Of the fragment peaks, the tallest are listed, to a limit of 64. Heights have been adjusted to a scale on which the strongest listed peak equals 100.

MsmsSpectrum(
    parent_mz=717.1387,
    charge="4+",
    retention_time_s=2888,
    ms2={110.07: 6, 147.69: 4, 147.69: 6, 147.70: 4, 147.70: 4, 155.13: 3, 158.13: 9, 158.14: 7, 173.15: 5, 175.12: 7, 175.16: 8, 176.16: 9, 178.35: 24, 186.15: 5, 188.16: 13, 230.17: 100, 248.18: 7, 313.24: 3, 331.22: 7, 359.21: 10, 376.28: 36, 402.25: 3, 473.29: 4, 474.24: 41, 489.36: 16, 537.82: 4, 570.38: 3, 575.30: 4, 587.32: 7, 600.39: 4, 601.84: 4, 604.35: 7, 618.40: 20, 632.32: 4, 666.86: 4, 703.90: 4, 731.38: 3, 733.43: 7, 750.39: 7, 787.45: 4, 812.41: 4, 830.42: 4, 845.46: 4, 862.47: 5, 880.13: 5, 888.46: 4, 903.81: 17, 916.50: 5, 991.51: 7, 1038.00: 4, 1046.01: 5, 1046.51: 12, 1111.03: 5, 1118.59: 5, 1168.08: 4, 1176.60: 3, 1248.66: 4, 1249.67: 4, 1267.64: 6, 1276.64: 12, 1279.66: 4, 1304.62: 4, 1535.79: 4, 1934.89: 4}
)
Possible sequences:
- [+229.1629]-EDLK[+229.1629]EEEEGK[+229.1629]EEDEIK[+229.1629] - firm
Modified residues: a TMT 6/10/11-plex tag on the N-terminus, a TMT 6/10/11-plex tag on K4, a TMT 6/10/11-plex tag on K10 and a TMT 6/10/11-plex tag on K16 | Precursor mass error: -2.0 ppm | Protein match: High mobility group nucleosome-binding domain-containing protein 5 (HMGN5, P82970) | Species: Homo sapiens | Measured neutral mass: 2864.526 Da | Order taken from the database: K4-E6, E7-K10
Peak assignments: 230.17 is intact tag, 331.22 is a_1, 359.21 is b_1, 376.28 is y_1, 474.24 is b_2, 489.36 is y_2, 587.32 is b_3, 600.39 is y_3-H2O, 601.84 is b_6++, 618.40 is y_3, 731.38 is K[+229.1629]EED internal, 733.43 is y_4, 750.39 is b_9-H2O++, 862.47 is y_5, 888.46 is y_11-NH3++, 991.51 is y_6

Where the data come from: The study covers Homo sapiens and Mus musculus. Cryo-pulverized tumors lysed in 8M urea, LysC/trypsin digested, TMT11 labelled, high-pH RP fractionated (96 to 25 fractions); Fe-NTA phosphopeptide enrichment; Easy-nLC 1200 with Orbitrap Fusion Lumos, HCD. Conditions of this sample: material: patient-derived xenograft tumor; clinical group: ER-positive breast cancer; fraction: 04. Peptides were produced with trypsin as the protease. Fragmentation: HCD.